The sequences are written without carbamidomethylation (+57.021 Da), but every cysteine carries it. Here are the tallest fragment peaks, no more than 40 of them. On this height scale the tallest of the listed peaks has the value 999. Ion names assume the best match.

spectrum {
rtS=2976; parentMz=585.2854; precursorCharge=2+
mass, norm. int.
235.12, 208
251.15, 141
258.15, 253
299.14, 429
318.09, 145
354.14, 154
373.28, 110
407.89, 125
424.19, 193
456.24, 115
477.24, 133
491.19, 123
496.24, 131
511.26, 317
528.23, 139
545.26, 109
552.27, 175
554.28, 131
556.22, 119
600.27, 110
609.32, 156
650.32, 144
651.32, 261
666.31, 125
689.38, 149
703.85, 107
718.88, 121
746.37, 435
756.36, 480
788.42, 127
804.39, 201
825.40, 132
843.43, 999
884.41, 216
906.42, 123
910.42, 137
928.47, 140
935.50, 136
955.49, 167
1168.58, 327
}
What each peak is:
m/z 843.43: y7+
m/z 299.14: a2+
m/z 511.26: internal-YPHL
m/z 258.15: y2-H2O+
m/z 424.19: b3+
m/z 609.32: y5+
m/z 496.24: y4+
Interpretation: YYPHLYGEK
Posterior probability: 95%
Also possible: n/a
Modifications: none
Calculated monoisotopic mass: 1168.5553 Da
Cleavages seen: 4 of 8
From protein: Hydrogenase-2 operon protein HybA (hybA, P0AAJ9)
Residues: 246-254
Taxon: Escherichia coli
Neutral mass: 1168.556 Da

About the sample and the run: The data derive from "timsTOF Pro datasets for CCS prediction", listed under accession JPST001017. The sample comes from Escherichia coli. Conditions of this sample: run type: fraction series; extract: tryptic digest, SCX StageTip fractionation; fraction: SCX fraction 1. Enzyme: trypsin. Run on timsTOF Pro.